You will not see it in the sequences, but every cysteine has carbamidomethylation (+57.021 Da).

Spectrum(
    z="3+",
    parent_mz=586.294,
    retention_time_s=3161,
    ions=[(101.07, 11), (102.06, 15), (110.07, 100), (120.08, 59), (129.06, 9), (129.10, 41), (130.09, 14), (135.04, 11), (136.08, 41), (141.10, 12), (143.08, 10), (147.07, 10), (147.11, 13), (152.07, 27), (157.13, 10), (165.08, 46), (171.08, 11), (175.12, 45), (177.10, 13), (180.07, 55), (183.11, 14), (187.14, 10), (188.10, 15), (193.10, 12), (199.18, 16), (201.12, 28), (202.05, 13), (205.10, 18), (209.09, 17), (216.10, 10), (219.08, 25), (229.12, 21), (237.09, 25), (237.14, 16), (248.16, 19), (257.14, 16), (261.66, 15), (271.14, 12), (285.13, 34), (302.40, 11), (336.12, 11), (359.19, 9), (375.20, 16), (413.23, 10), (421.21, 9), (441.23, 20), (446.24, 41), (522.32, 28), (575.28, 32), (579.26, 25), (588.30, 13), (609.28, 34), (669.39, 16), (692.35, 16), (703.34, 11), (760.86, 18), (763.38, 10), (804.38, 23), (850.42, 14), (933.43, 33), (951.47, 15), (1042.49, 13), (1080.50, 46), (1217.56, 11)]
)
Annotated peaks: 175.12 is y1, 522.32 is y4, 261.66 is y4++, 669.39 is y5, 1042.49 is y8, 216.10 is b2, 1217.56 is b10-H2O, 609.28 is b10-H2O++, 188.10 is a2, 102.06 is imm E, 110.07 is imm H, 120.08 is imm F
Proposed peptide: NTGSK[+114.0429]IEEDFPHIR
ID confidence: 0.90
Other candidates: n/a
Modifications: a diglycine remnant of ubiquitin on K5
Cleavages seen: 5 of 13
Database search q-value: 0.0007
Protein: Sister chromatid cohesion protein PDS5 homolog B (PDS5B, Q9NTI5)
Location: 694-707
Organism: Homo sapiens
Order not fixed by the main ion series: N1-T2, G3-I6, E7-D9, P11-I13

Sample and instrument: organism=Homo sapiens. Lysis in SDC buffer, reduction/alkylation, trypsin/LysC digestion; basic reversed-phase fractionation into 96 fractions concatenated into pools; K-ε-GG antibody diGly enrichment; nanoLC (50 cm C18) on Q Exactive HF-X, DDA Top12 HCD for library. Experimental condition: strain: U2OS; material: cells; treatment: MG132 (proteasome inhibitor); dose: 10 µM; time: 4 h; medium: DMEM with 10% fetal bovine serum; extract: diGly (K-ε-GG) antibody enrichment; fraction: pool P2. Proteolysis: trypsin. Fragmentation by HCD.